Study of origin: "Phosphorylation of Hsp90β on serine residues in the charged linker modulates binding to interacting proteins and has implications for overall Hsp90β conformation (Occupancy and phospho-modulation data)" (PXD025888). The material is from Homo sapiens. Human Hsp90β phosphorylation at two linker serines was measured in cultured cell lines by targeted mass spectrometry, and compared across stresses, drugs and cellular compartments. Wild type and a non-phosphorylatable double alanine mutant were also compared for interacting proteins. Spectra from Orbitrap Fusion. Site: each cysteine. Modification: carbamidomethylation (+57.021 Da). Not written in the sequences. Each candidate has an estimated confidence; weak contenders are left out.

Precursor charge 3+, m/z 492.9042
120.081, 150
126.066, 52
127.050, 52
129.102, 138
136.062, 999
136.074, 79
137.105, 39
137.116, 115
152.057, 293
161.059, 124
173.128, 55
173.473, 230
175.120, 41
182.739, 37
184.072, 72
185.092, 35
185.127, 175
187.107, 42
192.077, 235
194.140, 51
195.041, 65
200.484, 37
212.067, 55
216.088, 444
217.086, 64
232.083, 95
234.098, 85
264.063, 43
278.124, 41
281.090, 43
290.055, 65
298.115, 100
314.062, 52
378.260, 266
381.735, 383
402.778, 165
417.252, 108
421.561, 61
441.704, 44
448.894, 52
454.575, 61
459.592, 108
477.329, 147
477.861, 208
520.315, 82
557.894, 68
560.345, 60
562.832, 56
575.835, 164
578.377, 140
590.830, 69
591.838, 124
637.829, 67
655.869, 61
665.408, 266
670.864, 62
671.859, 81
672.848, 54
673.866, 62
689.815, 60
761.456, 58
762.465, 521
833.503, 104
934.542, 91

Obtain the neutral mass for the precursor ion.
1475.691 Da, the result of (m/z minus 1.00728) times 3.

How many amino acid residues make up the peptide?
13 amino acid residues.

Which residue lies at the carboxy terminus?
Arginine (R).

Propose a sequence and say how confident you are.
NNS[+79.9663]FTAPSTVGK[+8.0142]R[+10.0083]
Estimated probability: 0.98

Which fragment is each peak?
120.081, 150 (imm. F)
126.066, 52 (unknown)
127.050, 52 (unknown)
129.102, 138 (unknown)
136.062, 999 (unknown)
136.074, 79 (unknown)
137.105, 39 (unknown)
137.116, 115 (unknown)
152.057, 293 (unknown)
161.059, 124 (unknown)
173.128, 55 (unknown)
173.473, 230 (unknown)
175.120, 41 (unknown)
182.739, 37 (unknown)
184.072, 72 (unknown)
185.092, 35 (unknown)
185.127, 175 (y1)
187.107, 42 (unknown)
192.077, 235 (unknown)
194.140, 51 (unknown)
195.041, 65 (unknown)
200.484, 37 (unknown)
212.067, 55 (b2-NH3)
216.088, 444 (unknown)
217.086, 64 (unknown)
232.083, 95 (unknown)
234.098, 85 (unknown)
264.063, 43 (unknown)
278.124, 41 (unknown)
281.090, 43 (unknown)
290.055, 65 (unknown)
298.115, 100 (b3-H3PO4)
314.062, 52 (unknown)
378.260, 266 (y3)
381.735, 383 (y7++)
402.778, 165 (unknown)
417.252, 108 (y8++)
421.561, 61 (unknown)
441.704, 44 (unknown)
448.894, 52 (unknown)
454.575, 61 (unknown)
459.592, 108 (unknown)
477.329, 147 (y4)
477.861, 208 (unknown)
520.315, 82 (unknown)
557.894, 68 (unknown)
560.345, 60 (unknown)
562.832, 56 (unknown)
575.835, 164 (unknown)
578.377, 140 (y5)
590.830, 69 (unknown)
591.838, 124 (unknown)
637.829, 67 (unknown)
655.869, 61 (unknown)
665.408, 266 (y6)
670.864, 62 (unknown)
671.859, 81 (unknown)
672.848, 54 (unknown)
673.866, 62 (unknown)
689.815, 60 (unknown)
761.456, 58 (unknown)
762.465, 521 (y7)
833.503, 104 (y8)
934.542, 91 (y9)